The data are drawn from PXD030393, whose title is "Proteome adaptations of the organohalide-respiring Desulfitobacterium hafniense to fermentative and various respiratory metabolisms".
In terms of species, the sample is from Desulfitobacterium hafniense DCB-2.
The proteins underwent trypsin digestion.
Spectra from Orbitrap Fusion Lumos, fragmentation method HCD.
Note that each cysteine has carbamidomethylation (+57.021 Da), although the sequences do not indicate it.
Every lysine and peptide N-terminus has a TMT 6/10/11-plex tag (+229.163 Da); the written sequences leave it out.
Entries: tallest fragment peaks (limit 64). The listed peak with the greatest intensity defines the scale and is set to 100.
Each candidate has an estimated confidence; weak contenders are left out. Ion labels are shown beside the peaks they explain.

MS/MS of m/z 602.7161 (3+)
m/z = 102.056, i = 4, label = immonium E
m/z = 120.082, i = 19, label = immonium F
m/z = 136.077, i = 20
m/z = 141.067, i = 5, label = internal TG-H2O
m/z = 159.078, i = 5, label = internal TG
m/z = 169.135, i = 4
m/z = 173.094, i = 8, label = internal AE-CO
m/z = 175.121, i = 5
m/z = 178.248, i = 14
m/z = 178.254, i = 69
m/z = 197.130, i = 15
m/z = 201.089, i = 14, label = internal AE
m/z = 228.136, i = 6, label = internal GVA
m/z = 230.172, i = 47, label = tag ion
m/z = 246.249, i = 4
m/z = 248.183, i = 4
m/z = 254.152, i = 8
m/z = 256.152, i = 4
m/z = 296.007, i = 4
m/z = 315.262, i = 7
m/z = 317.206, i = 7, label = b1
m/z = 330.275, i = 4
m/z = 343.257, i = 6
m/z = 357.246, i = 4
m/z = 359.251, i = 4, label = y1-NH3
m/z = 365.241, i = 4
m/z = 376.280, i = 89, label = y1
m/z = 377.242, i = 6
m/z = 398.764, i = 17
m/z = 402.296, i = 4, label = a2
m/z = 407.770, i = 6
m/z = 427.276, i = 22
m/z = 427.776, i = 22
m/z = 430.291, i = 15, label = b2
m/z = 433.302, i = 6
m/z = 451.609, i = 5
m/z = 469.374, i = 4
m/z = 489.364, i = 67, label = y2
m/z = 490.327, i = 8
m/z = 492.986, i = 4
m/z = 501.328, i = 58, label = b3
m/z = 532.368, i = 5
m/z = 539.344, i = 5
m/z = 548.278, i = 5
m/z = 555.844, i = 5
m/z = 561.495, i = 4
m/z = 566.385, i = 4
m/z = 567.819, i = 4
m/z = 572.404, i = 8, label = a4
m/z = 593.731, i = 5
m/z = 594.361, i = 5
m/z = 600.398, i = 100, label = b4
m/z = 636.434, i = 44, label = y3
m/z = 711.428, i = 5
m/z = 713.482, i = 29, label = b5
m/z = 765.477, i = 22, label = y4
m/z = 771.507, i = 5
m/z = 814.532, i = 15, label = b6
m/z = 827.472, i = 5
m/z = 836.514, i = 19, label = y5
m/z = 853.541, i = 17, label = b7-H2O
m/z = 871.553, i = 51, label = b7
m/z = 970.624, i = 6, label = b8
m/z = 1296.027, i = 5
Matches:
1) SIAVLTGVAEFLK [99%]
Precursor mass error: +10.9 ppm
Share of listed intensity explained: 66%
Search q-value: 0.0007
Taxon: Desulfitobacterium hafniense
Measured neutral mass: 1805.126 Da